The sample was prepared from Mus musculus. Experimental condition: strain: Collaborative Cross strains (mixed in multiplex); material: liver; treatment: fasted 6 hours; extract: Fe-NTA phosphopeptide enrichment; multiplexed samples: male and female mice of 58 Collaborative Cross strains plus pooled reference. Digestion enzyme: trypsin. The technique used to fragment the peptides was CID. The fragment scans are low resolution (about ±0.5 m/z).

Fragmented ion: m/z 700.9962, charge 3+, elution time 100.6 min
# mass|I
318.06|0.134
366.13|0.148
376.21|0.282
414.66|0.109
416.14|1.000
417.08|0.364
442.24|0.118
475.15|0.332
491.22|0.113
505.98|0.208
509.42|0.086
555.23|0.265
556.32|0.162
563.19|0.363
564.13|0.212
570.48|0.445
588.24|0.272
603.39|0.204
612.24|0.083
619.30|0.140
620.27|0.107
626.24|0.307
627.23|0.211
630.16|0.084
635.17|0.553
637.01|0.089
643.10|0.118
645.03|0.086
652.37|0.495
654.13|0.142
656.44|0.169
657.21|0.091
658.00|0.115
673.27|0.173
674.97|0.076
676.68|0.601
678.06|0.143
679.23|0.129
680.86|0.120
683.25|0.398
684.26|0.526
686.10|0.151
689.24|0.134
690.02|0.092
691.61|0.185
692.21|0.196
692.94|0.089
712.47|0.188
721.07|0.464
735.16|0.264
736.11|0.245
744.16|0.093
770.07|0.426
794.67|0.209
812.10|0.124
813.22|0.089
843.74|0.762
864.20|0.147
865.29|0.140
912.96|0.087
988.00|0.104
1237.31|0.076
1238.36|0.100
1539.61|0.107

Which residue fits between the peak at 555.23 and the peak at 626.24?
The observed gap, 71.01, agrees with the residue mass of alanine (A), 71.04.

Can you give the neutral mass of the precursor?
2099.967 Da. Working: subtract the proton mass 1.00728 from the m/z, then multiply by 3.

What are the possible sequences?
[TMT6plex]-VLLAADS[Phospho]EEEGDFPSGR [near certain]

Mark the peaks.
416.14 [y4], 843.74 [b13++], 635.17 [b10-H3PO4++], 684.26 [b10++], 721.07 [b12-H3PO4++], 570.48 [b9-H3PO4++], 770.07 [b12++], 417.08 [y4 isotope], 563.19 [y5], 626.24 [b4], 555.23 [b3], 735.16 [y7], 505.98 [b8-H3PO4++], 712.47 [b11++], 864.20 [y8], 678.06 [y6], 619.30 [b9++], 689.24 [y13-H3PO4++], 442.24 [b2], 645.03 [y11++], 1237.31 [b9]